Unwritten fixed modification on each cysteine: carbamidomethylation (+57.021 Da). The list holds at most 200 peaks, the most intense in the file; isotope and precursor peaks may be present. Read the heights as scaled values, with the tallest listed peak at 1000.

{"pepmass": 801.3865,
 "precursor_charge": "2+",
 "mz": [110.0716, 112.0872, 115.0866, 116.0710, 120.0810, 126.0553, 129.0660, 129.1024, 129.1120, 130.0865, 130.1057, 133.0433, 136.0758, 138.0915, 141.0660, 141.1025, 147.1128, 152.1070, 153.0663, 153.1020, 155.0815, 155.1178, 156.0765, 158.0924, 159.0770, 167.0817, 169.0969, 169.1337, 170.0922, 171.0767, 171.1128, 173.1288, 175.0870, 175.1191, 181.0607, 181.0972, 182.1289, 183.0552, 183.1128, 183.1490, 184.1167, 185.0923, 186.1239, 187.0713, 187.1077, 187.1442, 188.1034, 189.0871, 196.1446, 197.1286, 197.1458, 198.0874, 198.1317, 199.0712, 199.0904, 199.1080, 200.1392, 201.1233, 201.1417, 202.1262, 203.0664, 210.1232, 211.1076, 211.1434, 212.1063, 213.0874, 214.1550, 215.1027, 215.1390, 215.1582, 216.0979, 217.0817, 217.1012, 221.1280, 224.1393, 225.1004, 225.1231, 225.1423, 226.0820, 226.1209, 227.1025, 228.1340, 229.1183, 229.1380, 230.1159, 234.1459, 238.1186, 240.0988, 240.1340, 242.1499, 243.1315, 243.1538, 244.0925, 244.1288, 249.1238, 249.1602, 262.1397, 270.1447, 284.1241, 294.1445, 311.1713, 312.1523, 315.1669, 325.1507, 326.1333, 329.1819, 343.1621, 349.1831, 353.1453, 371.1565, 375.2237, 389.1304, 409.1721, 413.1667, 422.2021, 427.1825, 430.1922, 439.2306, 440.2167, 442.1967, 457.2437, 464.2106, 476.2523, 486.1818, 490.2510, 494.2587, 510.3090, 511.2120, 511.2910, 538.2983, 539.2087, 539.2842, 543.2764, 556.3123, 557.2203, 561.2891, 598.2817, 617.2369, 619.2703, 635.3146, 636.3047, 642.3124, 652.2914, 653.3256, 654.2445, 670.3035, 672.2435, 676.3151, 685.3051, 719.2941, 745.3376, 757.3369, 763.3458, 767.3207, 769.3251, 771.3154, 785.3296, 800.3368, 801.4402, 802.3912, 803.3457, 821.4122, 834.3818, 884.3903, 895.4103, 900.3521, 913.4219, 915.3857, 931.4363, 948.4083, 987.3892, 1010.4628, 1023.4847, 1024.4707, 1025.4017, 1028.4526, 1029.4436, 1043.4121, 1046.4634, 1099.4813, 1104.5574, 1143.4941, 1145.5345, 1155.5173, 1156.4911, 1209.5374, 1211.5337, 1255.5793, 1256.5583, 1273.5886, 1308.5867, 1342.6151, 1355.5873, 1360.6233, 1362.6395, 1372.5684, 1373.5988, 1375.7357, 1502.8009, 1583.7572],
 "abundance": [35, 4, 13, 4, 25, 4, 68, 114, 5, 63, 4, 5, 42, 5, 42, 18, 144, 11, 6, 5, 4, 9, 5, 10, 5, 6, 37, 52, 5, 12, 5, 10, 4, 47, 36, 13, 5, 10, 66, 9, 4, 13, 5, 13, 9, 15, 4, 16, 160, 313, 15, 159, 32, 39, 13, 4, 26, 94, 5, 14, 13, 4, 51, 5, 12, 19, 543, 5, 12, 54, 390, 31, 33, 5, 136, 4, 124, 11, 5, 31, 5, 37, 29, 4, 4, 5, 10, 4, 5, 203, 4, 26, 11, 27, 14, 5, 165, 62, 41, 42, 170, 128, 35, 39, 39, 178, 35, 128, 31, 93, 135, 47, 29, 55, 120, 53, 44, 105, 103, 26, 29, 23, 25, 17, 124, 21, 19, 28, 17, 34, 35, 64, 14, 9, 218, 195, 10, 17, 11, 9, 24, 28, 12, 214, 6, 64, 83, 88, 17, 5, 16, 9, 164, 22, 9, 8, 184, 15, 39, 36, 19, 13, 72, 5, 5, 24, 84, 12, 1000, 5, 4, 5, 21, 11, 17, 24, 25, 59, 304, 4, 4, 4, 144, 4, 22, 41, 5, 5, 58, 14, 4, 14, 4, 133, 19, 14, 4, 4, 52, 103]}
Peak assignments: {"147.1128": "y_1", "262.1397": "y_2", "375.2237": "y_3", "490.2510": "y_4", "561.2891": "y_5", "676.3151": "y_6", "763.3458": "y_7", "834.3818": "y_8", "931.4363": "y_9", "1046.4634": "y_10", "1145.5345": "y_11", "1273.5886": "y_12", "1360.6233": "y_13", "242.1499": "b_2", "329.1819": "b_3", "457.2437": "b_4", "556.3123": "b_5", "129.1024": "y_1-H2O", "130.0865": "y_1-NH3", "244.1288": "y_2-H2O", "543.2764": "y_5-H2O", "745.3376": "y_7-H2O", "913.4219": "y_9-H2O", "1028.4526": "y_10-H2O", "1029.4436": "y_10-NH3", "1255.5793": "y_12-H2O", "1256.5583": "y_12-NH3", "1342.6151": "y_13-H2O", "224.1393": "b_2-H2O", "225.1231": "b_2-NH3", "311.1713": "b_3-H2O", "312.1523": "b_3-NH3", "439.2306": "b_4-H2O", "440.2167": "b_4-NH3", "538.2983": "b_5-H2O", "539.2842": "b_5-NH3", "653.3256": "b_6-H2O", "821.4122": "b_8-H2O", "1209.5374": "b_12-H2O", "214.1550": "a_2", "141.0660": "int(AS-H2O)", "141.1025": "int(PA-CO)", "159.0770": "int(AS)", "169.0969": "int(PA)", "173.1288": "int(LS-CO)", "183.1128": "int(LS-H2O)", "185.0923": "int(DP-CO)", "187.0713": "int(DA)", "187.1077": "int(VD-CO)", "188.1034": "int(SQ-CO)", "198.0874": "int(SQ-H2O)", "200.1392": "int(QV-CO)", "201.1233": "int(LS)", "203.0664": "int(SD)", "213.0874": "int(DP)", "215.1027": "int(VD)", "216.0979": "int(SQ)", "228.1340": "int(QV)", "229.1183": "int(DL)", "284.1241": "int(DPA)", "315.1669": "int(SQV)", "343.1621": "int(QVD)", "371.1565": "int(DPAS)", "389.1304": "int(SDAD)", "430.1922": "int(SQVD)", "442.1967": "int(PASDA)", "557.2203": "int(PASDAD)", "130.1057": "y_1-H2O M+1", "184.1167": "int(LS-H2O) M+1", "199.0904": "int(SQ-H2O) M+1", "201.1417": "int(QV-CO) M+1", "202.1262": "int(LS) M+1", "215.1582": "a_2 M+1", "217.1012": "int(SQ) M+1", "225.1423": "b_2-H2O M+1", "229.1380": "int(QV) M+1", "243.1538": "b_2 M+1"}
Best match: QLSQVDPASDADLDK, 0.99
PTMs: none | Formula: C66H108N18O28 | Calculated monoisotopic mass: 1600.7580 Da | Backbone bonds with an ion: 13 of 14 | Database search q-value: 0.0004 | Observed mass: 1600.758 Da | Order taken from the database: Q1-L2

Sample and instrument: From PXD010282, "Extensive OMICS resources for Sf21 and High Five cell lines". The study's record names Spodoptera frugiperda and Trichoplusia ni. Experimental condition: strain: Sf21; material: cells; extract: tryptic peptides, high pH reversed-phase prefractionated; method: MaxQuant Andromeda peak list, HCD FTMS. Proteolytic enzyme: trypsin. Processing: isotope clusters collapsed and converted to charge 1; other peaks left as measured.